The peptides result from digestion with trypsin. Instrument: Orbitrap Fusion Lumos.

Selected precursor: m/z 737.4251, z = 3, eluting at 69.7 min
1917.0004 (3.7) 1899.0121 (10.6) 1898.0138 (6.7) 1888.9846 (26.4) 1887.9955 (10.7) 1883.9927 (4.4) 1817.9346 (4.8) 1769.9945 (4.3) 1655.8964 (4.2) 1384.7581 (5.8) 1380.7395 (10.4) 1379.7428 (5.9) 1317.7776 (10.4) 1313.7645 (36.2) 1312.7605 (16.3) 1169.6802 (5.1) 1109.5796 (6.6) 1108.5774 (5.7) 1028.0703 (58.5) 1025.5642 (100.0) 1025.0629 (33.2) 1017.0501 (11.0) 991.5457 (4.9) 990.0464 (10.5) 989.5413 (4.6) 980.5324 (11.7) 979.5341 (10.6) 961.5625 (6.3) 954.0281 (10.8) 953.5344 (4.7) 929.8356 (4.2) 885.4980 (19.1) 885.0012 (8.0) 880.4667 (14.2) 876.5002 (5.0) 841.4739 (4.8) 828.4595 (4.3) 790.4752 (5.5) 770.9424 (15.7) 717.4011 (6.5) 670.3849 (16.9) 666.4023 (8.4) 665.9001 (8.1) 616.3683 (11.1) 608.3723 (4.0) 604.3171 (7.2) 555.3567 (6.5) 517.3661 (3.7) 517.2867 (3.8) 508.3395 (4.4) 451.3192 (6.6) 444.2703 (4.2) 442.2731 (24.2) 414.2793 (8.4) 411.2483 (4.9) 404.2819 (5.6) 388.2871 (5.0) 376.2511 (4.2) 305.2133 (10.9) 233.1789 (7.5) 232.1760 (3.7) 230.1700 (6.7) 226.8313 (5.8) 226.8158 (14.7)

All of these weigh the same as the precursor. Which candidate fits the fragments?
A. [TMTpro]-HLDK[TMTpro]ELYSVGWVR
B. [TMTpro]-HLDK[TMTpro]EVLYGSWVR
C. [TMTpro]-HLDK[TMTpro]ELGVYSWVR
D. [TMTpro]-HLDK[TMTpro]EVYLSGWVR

D, [TMTpro]-HLDK[TMTpro]EVYLSGWVR.

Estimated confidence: 99%
Fragment ions: 305.2133 [intact tag], 414.2793 [a1], 442.2731 [b1], 517.2867 [y4], 555.3567 [b2], 604.3171 [y5], 616.3683 [b5 2+], 665.9001 [b6 2+], 666.4023 [b6 2+ iso1], 670.3849 [b3], 717.4011 [y6], 770.9424 [y10 2+], 828.4595 [y11 2+], 880.4667 [y7], 885.0012 [y12 2+], 979.5341 [y8], 980.5324 [y8 iso1], 1108.5774 [y9], 1109.5796 [y9 iso1], 1313.7645 [b6-NH3], 1655.8964 [y11]